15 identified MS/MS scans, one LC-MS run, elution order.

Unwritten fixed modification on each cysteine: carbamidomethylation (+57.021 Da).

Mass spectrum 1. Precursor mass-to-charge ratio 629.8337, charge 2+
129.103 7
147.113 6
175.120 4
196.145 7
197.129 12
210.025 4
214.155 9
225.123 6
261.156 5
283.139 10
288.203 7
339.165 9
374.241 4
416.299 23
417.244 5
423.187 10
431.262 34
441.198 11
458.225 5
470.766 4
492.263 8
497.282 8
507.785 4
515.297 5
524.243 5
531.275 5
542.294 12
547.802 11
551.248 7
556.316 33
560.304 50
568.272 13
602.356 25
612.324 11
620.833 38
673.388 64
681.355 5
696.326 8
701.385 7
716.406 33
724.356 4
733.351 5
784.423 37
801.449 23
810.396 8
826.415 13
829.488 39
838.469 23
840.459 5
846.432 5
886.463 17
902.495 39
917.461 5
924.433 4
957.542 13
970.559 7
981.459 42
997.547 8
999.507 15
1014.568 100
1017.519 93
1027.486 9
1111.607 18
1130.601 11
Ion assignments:
147.11	y1
374.24	y4
431.26	y5
560.30	y6
673.39	y7
801.45	y8
902.50	y9
1017.52	y10
1130.60	y11
458.23	b4
129.10	y1-H2O
542.29	y6-H2O
784.42	y8-NH3
999.51	y10-H2O
225.12	b2-NH3
339.17	b3-H2O
441.20	b4-NH3
568.27	b5-H2O
681.36	b6-H2O
810.40	b7-H2O
981.46	b10-H2O
214.16	a2
620.83	prec-H2O++
Leading candidate: QLDTQIEGGGLK
Assignment confidence: 0.99
Source protein: NAD-dependent epimerase/dehydratase domain-containing protein (PPAR00522_LOCUS17424, A0A7S0VEM3)
Stretches of unproven order: G9-L11

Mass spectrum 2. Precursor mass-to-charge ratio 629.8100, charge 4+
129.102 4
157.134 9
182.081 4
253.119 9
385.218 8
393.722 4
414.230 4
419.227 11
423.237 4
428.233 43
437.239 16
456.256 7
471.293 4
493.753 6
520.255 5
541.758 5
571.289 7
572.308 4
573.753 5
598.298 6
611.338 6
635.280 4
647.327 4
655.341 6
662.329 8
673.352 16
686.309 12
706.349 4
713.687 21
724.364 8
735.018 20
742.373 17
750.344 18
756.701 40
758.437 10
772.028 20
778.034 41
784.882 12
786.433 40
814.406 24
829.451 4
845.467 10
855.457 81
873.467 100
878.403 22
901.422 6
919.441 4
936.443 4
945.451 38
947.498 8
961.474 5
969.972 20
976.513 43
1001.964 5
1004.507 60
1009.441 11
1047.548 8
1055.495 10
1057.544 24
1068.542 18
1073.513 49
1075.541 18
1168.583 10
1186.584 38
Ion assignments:
520.26	y4
635.28	y5
878.40	y7
1009.44	y8
573.75	y9++
1001.96	y16++
735.02	y18+++
778.03	y19+++
456.26	y4-CH4SO
814.41	y7-CH4SO
541.76	y9-CH4SO++
686.31	y11-NH3++
969.97	y16-CH4SO++
157.13	a2
Leading candidate: AIESITLDREEIHMKDDM(ox)TPR
Assignment confidence: 0.90
Stretches of unproven order: A1-I2, S4-I5, T6-I12, K15-D16, M18-R21

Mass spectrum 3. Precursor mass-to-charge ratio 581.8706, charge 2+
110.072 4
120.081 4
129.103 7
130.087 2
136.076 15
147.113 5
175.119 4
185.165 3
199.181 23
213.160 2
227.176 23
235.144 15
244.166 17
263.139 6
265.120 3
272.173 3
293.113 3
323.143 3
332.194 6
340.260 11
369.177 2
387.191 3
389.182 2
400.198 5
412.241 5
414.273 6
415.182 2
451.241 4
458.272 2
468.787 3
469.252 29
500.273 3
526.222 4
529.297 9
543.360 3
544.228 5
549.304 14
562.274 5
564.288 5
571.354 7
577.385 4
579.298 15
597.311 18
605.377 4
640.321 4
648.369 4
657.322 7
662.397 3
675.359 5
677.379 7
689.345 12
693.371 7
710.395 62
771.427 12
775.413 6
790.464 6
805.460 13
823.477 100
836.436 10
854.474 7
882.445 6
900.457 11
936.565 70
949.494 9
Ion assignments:
147.11	y1
332.19	y3
469.25	y4
597.31	y5
710.40	y6
823.48	y7
412.24	y7++
936.57	y8
468.79	y8++
227.18	b2
340.26	b3
129.10	y1-H2O
130.09	y1-NH3
451.24	y4-H2O
693.37	y6-NH3
199.18	a2
110.07	imm(H)
Leading candidate: LLILLQHGQK
Assignment confidence: 0.99
Source protein: TOG domain-containing protein (PPAR00522_LOCUS16125, A0A7S0VCH6)
Stretches of unproven order: G8-Q9

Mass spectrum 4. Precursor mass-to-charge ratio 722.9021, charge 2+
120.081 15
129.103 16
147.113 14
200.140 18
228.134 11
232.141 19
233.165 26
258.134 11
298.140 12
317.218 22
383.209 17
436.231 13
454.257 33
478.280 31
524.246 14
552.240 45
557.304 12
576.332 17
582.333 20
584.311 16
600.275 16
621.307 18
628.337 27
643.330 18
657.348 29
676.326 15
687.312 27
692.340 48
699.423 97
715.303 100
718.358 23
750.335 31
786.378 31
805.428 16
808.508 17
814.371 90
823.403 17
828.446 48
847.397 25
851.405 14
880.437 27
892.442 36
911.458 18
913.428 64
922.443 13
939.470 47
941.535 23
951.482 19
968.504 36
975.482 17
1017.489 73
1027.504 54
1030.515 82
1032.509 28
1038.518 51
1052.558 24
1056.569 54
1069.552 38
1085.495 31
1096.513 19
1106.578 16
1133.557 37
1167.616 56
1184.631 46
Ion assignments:
147.11	y1
317.22	y3
699.42	y6
1056.57	y9
1184.63	y10
129.10	y1-H2O
1167.62	y10-NH3
584.31	y10-NH3++
600.28	b5-H2O
233.17	a2
120.08	imm(F)
Leading candidate: FLQDNKPWVAVK
Assignment confidence: 0.90
Source protein: methionine--tRNA ligase (PPAR00522_LOCUS8870, A0A7S0UYL9)
Stretches of unproven order: F1-L2, D4-K6, P7-V9, A10-V11

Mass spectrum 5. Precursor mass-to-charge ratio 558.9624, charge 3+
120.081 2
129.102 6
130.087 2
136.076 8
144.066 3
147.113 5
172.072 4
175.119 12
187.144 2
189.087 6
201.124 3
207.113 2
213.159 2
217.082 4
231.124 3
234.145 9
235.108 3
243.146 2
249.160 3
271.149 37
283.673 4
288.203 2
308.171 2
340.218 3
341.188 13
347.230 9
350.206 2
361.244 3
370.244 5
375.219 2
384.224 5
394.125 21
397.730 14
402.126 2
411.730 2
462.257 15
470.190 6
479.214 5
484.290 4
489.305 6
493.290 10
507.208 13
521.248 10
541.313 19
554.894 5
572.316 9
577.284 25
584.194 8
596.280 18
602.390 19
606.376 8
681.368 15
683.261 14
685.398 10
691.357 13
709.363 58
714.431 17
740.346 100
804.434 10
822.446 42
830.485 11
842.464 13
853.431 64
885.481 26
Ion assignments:
147.11	y1
234.15	y2
347.23	y3
462.26	y4
577.28	y5
740.35	y6
853.43	y7
217.08	b2
596.28	b6
709.36	b7
822.45	b8
411.73	b8++
129.10	y1-H2O
130.09	y1-NH3
521.25	b5-H2O
691.36	b7-H2O
804.43	b8-H2O
189.09	a2
681.37	a7
201.12	LS internal
308.17	HGL internal
394.13	YDD internal
507.21	IYDD internal
136.08	imm(Y)
Leading candidate: DTGKHGLIIYDDLSK
Assignment confidence: 0.99
Source protein: ATP synthase subunit alpha (PPAR00522_LOCUS16928, A0A7S0V9Y1)
Stretches of unproven order: D1-T2, G3-G6

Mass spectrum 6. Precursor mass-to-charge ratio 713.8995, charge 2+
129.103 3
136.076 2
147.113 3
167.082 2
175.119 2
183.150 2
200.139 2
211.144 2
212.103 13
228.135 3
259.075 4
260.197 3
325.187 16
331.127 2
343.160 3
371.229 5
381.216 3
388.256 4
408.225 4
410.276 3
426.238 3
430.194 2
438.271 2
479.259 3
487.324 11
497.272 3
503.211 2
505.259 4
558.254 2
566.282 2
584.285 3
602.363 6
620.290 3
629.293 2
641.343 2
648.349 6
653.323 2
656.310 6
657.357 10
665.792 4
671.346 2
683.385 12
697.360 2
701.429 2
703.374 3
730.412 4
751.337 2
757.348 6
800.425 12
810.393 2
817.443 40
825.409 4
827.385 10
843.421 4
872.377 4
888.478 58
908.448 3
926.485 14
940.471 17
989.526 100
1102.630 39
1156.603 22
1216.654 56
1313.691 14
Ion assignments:
147.11	y1
260.20	y2
388.26	y3
487.32	y4
730.41	y6
817.44	y7
888.48	y8
989.53	y9
1216.65	y11
657.36	y12++
211.14	b2
325.19	b3
438.27	b4
940.47	b9
129.10	y1-H2O
371.23	y3-NH3
648.35	y12-H2O++
183.15	a2
410.28	a4
200.14	NL-CO internal
212.10	PN internal
228.14	NL internal
331.13	SQD internal
343.16	QDV internal
426.24	PNLT internal
430.19	SQDV internal
497.27	PNLTA internal
Leading candidate: IPNLTASQDVQIK
Assignment confidence: 0.99
Source protein: Uncharacterized protein (PPAR00522_LOCUS1152, A0A7S0UJV7)
Stretches of unproven order: Q8-D9

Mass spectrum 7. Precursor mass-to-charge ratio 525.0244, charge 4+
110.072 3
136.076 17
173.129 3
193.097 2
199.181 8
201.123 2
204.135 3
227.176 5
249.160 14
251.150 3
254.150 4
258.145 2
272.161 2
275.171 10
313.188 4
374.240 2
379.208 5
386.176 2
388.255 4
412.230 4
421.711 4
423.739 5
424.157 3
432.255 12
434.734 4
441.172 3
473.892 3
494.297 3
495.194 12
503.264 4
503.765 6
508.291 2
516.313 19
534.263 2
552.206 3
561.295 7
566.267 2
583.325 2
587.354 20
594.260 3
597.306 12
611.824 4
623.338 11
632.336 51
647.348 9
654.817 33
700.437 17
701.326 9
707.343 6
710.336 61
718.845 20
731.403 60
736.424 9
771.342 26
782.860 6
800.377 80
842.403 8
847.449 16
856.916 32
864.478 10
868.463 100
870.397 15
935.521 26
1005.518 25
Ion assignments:
432.26	y4
561.30	y5
632.34	y6
731.40	y7
868.46	y8
434.73	y8++
1005.52	y9
503.26	y9++
597.31	y11++
654.82	y12++
718.85	y13++
800.38	y14++
856.92	y15++
272.16	b3
710.34	y13-NH3++
254.15	b3-H2O
173.13	SL-CO internal
199.18	LL-CO internal
201.12	SL internal
227.18	LL internal
258.15	SIG internal
441.17	DSTH internal
110.07	imm(H)
136.08	imm(Y)
Leading candidate: ASLLLYQDSTHHVAESIGR
Assignment confidence: 0.99
Source protein: mitochondrial processing peptidase (PPAR00522_LOCUS13793, A0A7S0V6E6)
Stretches of unproven order: A1-L3, S9-T10, S16-R19
Further peaks fit a co-eluting peptide: LAQIEYALK (2+), giving b3 313.19, y4 494.30, y5 623.34, y6 736.42, y7 864.48, y8 935.52

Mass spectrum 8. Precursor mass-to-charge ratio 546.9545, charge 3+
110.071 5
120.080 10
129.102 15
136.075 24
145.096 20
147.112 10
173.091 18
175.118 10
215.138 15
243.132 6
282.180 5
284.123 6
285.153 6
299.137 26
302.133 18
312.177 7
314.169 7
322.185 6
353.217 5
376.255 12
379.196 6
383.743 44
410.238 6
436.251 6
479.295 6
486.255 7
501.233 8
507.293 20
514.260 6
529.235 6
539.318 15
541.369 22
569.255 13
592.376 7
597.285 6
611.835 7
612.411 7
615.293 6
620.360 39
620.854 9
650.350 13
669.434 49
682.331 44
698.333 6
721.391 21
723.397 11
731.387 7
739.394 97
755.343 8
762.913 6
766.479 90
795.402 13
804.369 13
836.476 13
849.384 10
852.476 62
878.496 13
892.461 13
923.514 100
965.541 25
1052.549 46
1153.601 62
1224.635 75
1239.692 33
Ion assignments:
147.11	y1
376.26	y3
539.32	y4
739.39	y6
852.48	y7
923.51	y8
1052.55	y9
1153.60	y10
1224.64	y11
173.09	b2
302.13	b3
486.26	b5
129.10	y1-H2O
650.35	y5-H2O
721.39	y6-H2O
284.12	b3-H2O
698.33	b7-H2O
145.10	a2
215.14	EI-CO internal
243.13	EI internal
314.17	AEI internal
136.08	imm(Y)
Leading candidate: TAEIATEALAEYTKK
Assignment confidence: 0.99
Source protein: XRRM domain-containing protein (PPAR00522_LOCUS3562, A0A6U0U6J6)
Stretches of unproven order: T1-A2, A10-E11, T13-K14

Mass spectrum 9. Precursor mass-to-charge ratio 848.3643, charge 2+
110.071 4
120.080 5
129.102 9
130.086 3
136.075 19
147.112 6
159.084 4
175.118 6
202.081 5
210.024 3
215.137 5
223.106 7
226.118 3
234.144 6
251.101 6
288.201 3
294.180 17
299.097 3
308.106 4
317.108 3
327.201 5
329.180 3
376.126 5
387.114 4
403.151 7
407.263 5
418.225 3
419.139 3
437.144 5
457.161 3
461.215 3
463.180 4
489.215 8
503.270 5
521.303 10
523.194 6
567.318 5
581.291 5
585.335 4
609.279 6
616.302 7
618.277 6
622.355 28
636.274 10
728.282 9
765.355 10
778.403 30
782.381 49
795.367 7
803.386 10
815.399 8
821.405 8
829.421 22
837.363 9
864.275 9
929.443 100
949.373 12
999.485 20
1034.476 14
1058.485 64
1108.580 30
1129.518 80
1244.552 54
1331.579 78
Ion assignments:
147.11	y1
294.18	y2
407.26	y3
521.30	y4
622.36	y5
782.38	y6
929.44	y7
1058.49	y8
1129.52	y9
1244.55	y10
1331.58	y11
251.10	b2
129.10	y1-H2O
130.09	y1-NH3
765.36	y6-NH3
223.11	a2
202.08	SN internal
299.10	NSD-H2O internal
308.11	FC internal
317.11	NSD internal
329.18	TNI internal
376.13	CTN internal
437.14	EFC internal
463.18	DAEF internal
523.19	FCTN internal
120.08	imm(F)
136.08	imm(Y)
Leading candidate: YSNSDAEFCTNIFK
Assignment confidence: 0.99
Source protein: Uncharacterized protein (PPAR00522_LOCUS17447, A0A7S0VAJ8)
Stretches of unproven order: Y1-S2

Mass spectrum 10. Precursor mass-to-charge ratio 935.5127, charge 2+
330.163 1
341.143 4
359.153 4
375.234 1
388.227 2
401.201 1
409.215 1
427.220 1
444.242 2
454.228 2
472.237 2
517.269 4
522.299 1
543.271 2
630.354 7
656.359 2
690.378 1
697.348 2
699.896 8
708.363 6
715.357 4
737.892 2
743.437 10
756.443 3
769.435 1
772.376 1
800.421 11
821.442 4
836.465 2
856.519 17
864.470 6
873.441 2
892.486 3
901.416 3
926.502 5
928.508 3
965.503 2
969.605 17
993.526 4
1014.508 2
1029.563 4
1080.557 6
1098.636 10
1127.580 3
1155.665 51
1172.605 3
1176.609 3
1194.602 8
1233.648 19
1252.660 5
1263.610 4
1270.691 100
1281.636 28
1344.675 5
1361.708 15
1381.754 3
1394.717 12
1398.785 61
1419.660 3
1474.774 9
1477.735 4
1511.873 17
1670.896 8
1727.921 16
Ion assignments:
388.23	y3
517.27	y4
630.35	y5
743.44	y6
856.52	y7
969.61	y8
1098.64	y9
1155.67	y10
1270.69	y11
1398.79	y12
699.90	y12++
1511.87	y13
756.44	y13++
1727.92	y15
864.47	y15++
359.15	b4
472.24	b5
715.36	b7
772.38	b8
901.42	b9
1014.51	b10
1127.58	b11
1381.75	y12-NH3
341.14	b4-H2O
454.23	b5-H2O
697.35	b7-H2O
444.24	a5
926.50	prec-H2O++
330.16	SEL internal
401.20	ASEL internal
Leading candidate: AASELKDGEILLLENVR
Assignment confidence: 0.99
Source protein: Phosphoglycerate kinase (A6XGS2)
Stretches of unproven order: S3-E4, N15-R17
Further peaks fit a co-eluting peptide: AVQQSTGTVAMGPVIQGFTKPVNDLSR (3+), giving y3 375.23, y7 800.42, y8 928.51, y9 1029.56, y11 1233.65, y12 1361.71

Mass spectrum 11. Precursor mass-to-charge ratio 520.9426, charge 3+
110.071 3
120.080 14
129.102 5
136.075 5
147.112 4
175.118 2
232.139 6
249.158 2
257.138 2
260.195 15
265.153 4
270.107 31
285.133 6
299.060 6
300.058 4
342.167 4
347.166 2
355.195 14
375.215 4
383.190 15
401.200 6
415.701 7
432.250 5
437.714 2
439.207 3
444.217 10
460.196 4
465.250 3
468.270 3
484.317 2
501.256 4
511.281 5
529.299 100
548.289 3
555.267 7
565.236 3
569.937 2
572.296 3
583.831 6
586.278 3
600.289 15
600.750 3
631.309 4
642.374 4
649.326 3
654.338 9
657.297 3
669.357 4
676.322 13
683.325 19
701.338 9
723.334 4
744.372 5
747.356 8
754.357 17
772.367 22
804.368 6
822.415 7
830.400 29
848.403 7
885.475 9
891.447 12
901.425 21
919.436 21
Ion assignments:
147.11	y1
260.20	y2
375.22	y3
432.25	y4
529.30	y5
265.15	y5++
642.37	y6
676.32	b5
747.36	b6
848.40	b7
919.44	b8
129.10	y1-H2O
511.28	y5-H2O
830.40	b7-H2O
415.70	b7-H2O++
901.43	b8-H2O
891.45	a8
257.14	FH-CO internal
270.11	PGD internal
285.13	FH internal
383.19	IPGD internal
600.29	PFHFA internal
701.34	PFHFAT internal
110.07	imm(H)
120.08	imm(F)
Leading candidate: FPFHFATAIPGDLK
Assignment confidence: 0.99
Source protein: Small ribosomal subunit protein uS10 domain-containing protein (PPAR00522_LOCUS13514, A0A7S0V288)
Stretches of unproven order: F1-F5

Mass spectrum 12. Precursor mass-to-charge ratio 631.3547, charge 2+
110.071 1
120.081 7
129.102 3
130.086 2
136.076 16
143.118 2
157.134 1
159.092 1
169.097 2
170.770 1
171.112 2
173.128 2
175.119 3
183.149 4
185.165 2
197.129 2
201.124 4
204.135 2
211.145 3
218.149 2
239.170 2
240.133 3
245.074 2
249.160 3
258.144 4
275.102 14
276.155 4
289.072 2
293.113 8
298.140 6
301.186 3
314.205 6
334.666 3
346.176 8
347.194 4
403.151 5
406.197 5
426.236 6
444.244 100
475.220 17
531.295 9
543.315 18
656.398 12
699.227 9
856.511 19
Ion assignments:
276.16	y2
347.19	y3
444.24	y4
543.32	y5
656.40	y6
856.51	y8
293.11	b2
406.20	b3
129.10	y1-H2O
130.09	y1-NH3
258.14	y2-H2O
426.24	y4-H2O
275.10	b2-H2O
475.22	b4-H2O
169.10	PA internal
173.13	LS-CO internal
197.13	VP internal
201.12	LS internal
298.14	PAE internal
314.21	LSL internal
136.08	imm(Y)
Leading candidate: (ac)-SYLSLLVPAEK
Assignment confidence: 0.99
Source protein: Uncharacterized protein (PPAR00522_LOCUS293, A0A7S0UM05)
Stretches of unproven order: S1-Y2, S4-L5, E10-K11

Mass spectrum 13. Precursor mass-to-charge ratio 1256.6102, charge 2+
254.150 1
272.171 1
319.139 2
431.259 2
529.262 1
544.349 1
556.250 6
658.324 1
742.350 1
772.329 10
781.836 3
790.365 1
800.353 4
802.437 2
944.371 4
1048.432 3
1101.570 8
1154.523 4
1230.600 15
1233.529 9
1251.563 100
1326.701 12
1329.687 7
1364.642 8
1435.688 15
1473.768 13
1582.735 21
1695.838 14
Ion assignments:
556.25	y4
772.33	y6
944.37	y8
1154.52	y10
1251.56	y11
1364.64	y12
1435.69	y13
1582.74	y14
1695.84	y15
319.14	b3
800.35	b9-NH3
Leading candidate: NFGIGGDGVIFALPPIGDTDYSMR
Assignment confidence: 0.90
Source protein: diaminopimelate epimerase (PPAR00522_LOCUS17895, A0A7S0VFM3)
Stretches of unproven order: N1-G3, I4-V9, P15-I16, G17-D18, T19-D20, Y21-R24

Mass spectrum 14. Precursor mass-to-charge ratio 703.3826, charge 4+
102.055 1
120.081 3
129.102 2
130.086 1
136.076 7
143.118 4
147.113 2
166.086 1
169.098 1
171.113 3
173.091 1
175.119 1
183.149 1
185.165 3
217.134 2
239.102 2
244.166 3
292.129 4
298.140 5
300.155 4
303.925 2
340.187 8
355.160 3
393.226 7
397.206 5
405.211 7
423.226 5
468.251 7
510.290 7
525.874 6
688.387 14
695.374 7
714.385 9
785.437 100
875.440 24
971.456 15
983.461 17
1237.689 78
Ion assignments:
147.11	y1
688.39	y6
785.44	y7
393.23	y7++
1237.69	y11
171.11	b2
300.16	b3
971.46	b10
129.10	y1-H2O
130.09	y1-NH3
468.25	b5-H2O
143.12	a2
169.10	PA internal
292.13	YQ internal
298.14	PAE internal
340.19	PEI internal
397.21	PAEV internal
405.21	IYQ internal
510.29	PAEVL internal
102.06	imm(E)
136.08	imm(Y)
Leading candidate: GIESVEGVEAVIYQVPEILPAEVLEK
Assignment confidence: 0.90
Source protein: NAD(P)H dehydrogenase (quinone) (PPAR00522_LOCUS15298, A0A7S0V6V8)
Stretches of unproven order: G1-I2, S4-A10, V11-V15, P16-L19, A21-E25

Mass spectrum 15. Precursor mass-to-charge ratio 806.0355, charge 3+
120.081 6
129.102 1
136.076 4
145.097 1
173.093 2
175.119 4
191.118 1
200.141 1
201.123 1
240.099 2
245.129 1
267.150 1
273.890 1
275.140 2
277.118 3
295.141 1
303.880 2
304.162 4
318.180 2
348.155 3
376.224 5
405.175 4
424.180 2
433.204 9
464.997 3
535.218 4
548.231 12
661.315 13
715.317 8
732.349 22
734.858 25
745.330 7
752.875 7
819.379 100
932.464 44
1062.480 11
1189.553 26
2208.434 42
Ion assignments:
175.12	y1
304.16	y2
433.20	y3
548.23	y4
661.32	y5
732.35	y6
819.38	y7
932.46	y8
1189.55	y10
173.09	b2
405.18	b4-H2O
715.32	b6-H2O
145.10	a2
201.12	LS internal
277.12	FE internal
348.16	FEA internal
120.08	imm(F)
136.08	imm(Y)
Leading candidate: TAYSYFFEAFEQLSALDEER
Assignment confidence: 0.99
Source protein: PCI domain-containing protein (PPAR00522_LOCUS14020, A0A7S0V359)
Stretches of unproven order: T1-A2, Y3-F10, E11-Q12

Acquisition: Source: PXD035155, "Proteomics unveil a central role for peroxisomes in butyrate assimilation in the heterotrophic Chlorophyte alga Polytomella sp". Species: Polytomella sp. SAG 198.80. Sample conditions: strain: SAG 198.80; material: cells; medium: HAP medium with acetate (1 gC/L); time: exponential growth phase. Cleaved with trypsin. Recorded on Q Exactive HF.